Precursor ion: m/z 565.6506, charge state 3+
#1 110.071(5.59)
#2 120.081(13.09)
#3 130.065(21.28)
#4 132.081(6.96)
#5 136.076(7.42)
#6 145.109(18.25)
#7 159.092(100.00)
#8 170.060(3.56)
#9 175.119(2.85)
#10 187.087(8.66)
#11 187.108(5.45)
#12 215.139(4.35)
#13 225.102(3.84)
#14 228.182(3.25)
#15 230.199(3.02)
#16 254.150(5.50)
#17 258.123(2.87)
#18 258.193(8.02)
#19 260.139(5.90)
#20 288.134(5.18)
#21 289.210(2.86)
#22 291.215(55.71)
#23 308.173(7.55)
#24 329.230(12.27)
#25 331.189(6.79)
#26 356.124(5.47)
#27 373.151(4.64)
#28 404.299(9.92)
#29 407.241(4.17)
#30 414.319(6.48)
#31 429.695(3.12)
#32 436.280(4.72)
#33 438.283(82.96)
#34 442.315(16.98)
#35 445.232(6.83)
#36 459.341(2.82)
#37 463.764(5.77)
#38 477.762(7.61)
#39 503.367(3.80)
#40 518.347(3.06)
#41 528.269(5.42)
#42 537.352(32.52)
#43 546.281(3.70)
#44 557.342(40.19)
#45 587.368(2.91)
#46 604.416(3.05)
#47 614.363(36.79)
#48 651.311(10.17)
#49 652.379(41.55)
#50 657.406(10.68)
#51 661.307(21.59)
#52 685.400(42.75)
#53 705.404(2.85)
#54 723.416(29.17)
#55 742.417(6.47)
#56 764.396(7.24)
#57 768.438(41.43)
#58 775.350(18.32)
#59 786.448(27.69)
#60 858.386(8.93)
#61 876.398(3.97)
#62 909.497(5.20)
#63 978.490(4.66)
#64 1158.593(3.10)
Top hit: (itraq4)-LALDGATWADVFK(itraq4)
Posterior probability: 99%
Modifications: an iTRAQ 4-plex tag on the N-terminus and an iTRAQ 4-plex tag on K13; Formula: C74[13C]6H123N17[15N]2O21; Monoisotopic mass: 1693.9283 Da; Cleavages seen: 12 of 12; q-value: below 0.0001; Protein: Putative phospholipase B-like 2 (Plbd2, Q3TCN2); Location: 360-372; Taxon: Mus musculus; Neutral mass: 1693.930 Da; Order taken from the database: none
Fragment assignments:
ion	m/z
imm. F	120.081
whole tag	145.109
imm. W	159.092
a1	230.199
internal WA	258.123
b1	258.193
internal TW-CO	260.139
internal TW	288.134
y1	291.215
b2	329.230
internal WAD	373.151
a3	414.319
y2	438.283
b3	442.315
y3	537.352
b4	557.342
b5	614.363
y4	652.379
a6	657.406
b6	685.400
y5-H2O	705.404
y5	723.416
b7-H2O	768.438
b7	786.448
y6	909.497
b10	1158.593

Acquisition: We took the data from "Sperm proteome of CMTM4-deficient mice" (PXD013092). The sample originates from Mus musculus. Experimental condition: material: sperm; itraq mix: Cmtm4 knockout and wild type. The sample was digested using trypsin. Mass spectrometer used: Q Exactive.